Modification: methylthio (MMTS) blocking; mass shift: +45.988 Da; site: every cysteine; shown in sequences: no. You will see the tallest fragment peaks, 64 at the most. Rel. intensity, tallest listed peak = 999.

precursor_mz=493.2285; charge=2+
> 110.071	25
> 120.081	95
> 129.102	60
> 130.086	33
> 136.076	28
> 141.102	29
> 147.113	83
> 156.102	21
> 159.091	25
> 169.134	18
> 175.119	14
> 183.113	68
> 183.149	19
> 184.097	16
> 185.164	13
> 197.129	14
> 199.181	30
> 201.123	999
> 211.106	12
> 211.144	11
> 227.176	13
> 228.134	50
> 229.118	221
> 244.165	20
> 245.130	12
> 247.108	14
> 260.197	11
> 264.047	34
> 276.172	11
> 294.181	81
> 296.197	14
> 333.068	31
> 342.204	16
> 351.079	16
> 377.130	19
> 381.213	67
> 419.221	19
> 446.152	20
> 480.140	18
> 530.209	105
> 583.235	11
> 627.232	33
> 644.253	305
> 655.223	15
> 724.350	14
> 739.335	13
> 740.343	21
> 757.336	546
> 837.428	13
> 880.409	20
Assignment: DLLNCSFK
Estimated confidence: almost certain, 99%
Alternatives: none
Molecular formula: C42H68N10O13S2
Monoisotopic mass: 984.4409 Da
Precursor error: +1.6 ppm
Intensity explained: 84%
Cleavages seen: 6 of 7
Source protein: Nicotinamide phosphoribosyltransferase (Nampt, Q80Z29)
Location: 393-400
Measured neutral mass: 984.442 Da
Peak labels: F immonium at 120.08; y1-H2O at 129.10; y1-NH3 at 130.09; y1 at 147.11; internal LL-CO at 199.18; a2 at 201.12; b2-H2O at 211.11; internal LL at 227.18; internal LN at 228.13; b2 at 229.12; internal NC at 264.05; y2-H2O at 276.17; y2 at 294.18; internal NCS-H2O at 333.07; b3 at 342.20; internal NCS at 351.08; internal LNC at 377.13; y3 at 381.21; y4 at 530.21; y5-NH3 at 627.23; y5 at 644.25; y6 at 757.34

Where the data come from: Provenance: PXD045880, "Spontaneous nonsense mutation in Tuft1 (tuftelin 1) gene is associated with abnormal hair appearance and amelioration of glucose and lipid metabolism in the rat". Taxonomy: Rattus norvegicus. The study asks how a spontaneous nonsense mutation in the Tuft1 gene, found in the BXH6 recombinant inbred rat strain, affects glucose and lipid metabolism. Liver proteomes of four wild-type and four Tuft1 mutant BXH6 rats were compared by label-free DDA proteomics. Protein cleavage by trypsin. Instrument = Orbitrap Exploris 480; fragmentation = HCD.